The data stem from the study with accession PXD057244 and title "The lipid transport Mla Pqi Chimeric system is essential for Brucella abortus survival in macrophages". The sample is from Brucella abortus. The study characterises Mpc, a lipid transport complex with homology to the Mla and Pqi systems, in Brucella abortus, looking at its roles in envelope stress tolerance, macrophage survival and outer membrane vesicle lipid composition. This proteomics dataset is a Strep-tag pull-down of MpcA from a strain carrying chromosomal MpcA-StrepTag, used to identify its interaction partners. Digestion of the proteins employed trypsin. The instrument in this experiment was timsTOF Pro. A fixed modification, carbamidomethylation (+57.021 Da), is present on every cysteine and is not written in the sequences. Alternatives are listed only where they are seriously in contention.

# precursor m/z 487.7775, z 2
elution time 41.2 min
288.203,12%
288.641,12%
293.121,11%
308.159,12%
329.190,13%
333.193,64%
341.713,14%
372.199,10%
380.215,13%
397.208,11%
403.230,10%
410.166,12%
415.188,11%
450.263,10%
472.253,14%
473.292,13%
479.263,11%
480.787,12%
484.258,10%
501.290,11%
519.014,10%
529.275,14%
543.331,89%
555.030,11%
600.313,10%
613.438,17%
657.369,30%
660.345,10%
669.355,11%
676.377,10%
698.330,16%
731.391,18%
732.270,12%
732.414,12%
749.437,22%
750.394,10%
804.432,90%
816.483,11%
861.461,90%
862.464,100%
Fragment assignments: 804.432 y6, 861.461 y7, 543.331 y4, 333.193 y2, 657.369 y5, 529.275 b5, 472.253 int FNPL, 329.190 y5(2+), 479.263 prec-NH3(2+)
Best hit: IGFNPLWK
Assignment confidence: very high
Could also be: none
Monoisotopic mass: 973.5385 Da | Cleavages seen: 6 of 7 | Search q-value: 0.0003 | Precursor neutral mass: 973.540 Da | Order taken from the database: W7-K8